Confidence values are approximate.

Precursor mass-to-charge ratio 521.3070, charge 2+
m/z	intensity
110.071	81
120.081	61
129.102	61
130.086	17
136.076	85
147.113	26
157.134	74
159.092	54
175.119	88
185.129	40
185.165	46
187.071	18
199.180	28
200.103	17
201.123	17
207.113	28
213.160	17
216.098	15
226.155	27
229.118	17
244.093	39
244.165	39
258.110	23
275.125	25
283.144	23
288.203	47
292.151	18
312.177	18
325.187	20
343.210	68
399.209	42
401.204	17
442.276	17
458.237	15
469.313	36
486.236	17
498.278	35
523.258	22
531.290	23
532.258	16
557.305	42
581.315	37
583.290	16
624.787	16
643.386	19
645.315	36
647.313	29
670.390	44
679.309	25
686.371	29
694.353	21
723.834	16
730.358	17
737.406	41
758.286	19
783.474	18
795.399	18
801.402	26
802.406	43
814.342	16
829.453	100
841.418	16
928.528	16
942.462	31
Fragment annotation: 175.119 = y(1), 643.386 = y(6), 829.453 = y(8), 928.528 = y(9), 213.160 = b(2), 185.165 = a(2)
Best candidate: IVGELVQAGR (prob. 0.75)

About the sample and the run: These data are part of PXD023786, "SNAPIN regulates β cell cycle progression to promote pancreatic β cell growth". Species of origin: Mus musculus. Conditions of this sample: strain: Min6; material: pancreatic beta cell line cells; treatment: anti-Flag pull-down; extract: Flag immunoprecipitation eluate. Cleaved with trypsin. The measurements used Orbitrap Fusion Lumos as the mass spectrometer and HCD for fragmentation.